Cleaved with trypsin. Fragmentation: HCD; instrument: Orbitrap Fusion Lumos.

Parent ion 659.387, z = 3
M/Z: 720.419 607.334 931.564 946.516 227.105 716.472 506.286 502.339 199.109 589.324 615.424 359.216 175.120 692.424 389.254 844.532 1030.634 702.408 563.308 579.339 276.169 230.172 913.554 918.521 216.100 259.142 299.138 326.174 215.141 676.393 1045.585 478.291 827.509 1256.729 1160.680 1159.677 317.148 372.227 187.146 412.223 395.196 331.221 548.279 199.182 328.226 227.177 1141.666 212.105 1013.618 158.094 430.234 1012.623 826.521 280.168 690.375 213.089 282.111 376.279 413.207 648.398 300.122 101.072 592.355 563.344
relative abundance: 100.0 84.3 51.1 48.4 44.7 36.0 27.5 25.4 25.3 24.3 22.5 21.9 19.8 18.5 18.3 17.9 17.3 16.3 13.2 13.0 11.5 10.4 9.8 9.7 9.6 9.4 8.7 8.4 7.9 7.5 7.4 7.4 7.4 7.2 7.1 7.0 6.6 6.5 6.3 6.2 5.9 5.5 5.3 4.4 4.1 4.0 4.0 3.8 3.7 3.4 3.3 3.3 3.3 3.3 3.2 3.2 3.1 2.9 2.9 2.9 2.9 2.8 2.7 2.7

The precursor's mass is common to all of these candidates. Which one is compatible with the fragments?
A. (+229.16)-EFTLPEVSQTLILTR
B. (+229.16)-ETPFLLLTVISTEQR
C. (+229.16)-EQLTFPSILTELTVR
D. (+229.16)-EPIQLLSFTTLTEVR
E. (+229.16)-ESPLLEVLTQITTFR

A fits best. Ion types: b and y; matched: 17 for A, 3 for B, 2 for C, 2 for D and 2 for E.

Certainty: very strong, 99%
Fragment annotation: 101.072: immonium Q, 158.094: y1-NH3, 175.120: y1, 187.146: internal TL-CO, 199.109: internal PE-CO, 199.182: internal LI-CO, 215.141: internal TL, 216.100: internal SQ, 227.105: internal PE, 227.177: internal LI, 230.172: intact tag, 259.142: y2-NH3, 276.169: y2, 299.138: internal SQT-H2O, 317.148: internal SQT, 326.174: internal PEV, 328.226: internal TLI, 331.221: a1, 359.216: b1, 372.227: y3-NH3, 389.254: y3, 413.207: internal PEVS, 430.234: internal SQTL, 478.291: a2, 502.339: y4, 506.286: b2, 579.339: a3, 589.324: b3-H2O, 607.334: b3, 615.424: y5, 692.424: a4, 702.408: b4-H2O, 716.472: y6, 720.419: b4, 826.521: y7-H2O, 827.509: y7-NH3, 844.532: y7, 913.554: y8-H2O, 918.521: a6, 931.564: y8, 946.516: b6, 1012.623: y9-H2O, 1013.618: y9-H2O isotope, 1030.634: y9, 1045.585: b7, 1141.666: y10-H2O, 1159.677: y10, 1160.680: y10 isotope, 1256.729: y11